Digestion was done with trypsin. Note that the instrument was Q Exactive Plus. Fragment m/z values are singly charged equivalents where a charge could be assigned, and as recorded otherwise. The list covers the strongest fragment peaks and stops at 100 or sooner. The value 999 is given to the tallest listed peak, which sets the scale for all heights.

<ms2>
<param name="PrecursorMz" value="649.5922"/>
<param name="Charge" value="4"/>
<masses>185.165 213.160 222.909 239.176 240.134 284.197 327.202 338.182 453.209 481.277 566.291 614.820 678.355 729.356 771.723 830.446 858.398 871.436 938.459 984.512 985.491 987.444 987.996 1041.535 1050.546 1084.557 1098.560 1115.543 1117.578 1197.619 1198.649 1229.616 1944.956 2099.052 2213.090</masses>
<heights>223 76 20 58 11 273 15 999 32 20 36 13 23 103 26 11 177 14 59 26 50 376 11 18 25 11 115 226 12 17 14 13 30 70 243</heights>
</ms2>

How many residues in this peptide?
Residue count: 23.

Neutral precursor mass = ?
Neutral mass = 4 × (m/z − 1.00728) = 2594.340 Da.

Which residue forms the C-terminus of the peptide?
Arginine [R].

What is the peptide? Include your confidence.
GIIVGGPGPTKENFLKEEYLDYR (prob. 99%)

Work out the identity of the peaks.
338.182,y2
453.209,y3
566.291,y4
729.356,y5
858.398,y6
987.444,y7
1115.543,y8
614.820,y9^2
1944.956,y15
2099.052,y17
2213.090,y19
284.197,b3
185.165,internal IV-28
213.160,internal IV
327.202,internal PTK
481.277,internal PGPTK

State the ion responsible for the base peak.
m/z 338.182 is y2: the last 2 residues (YR), charge 1+.

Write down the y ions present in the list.
y2, y3, y4, y5, y6, y7, y8, y9, y15, y17 and y19.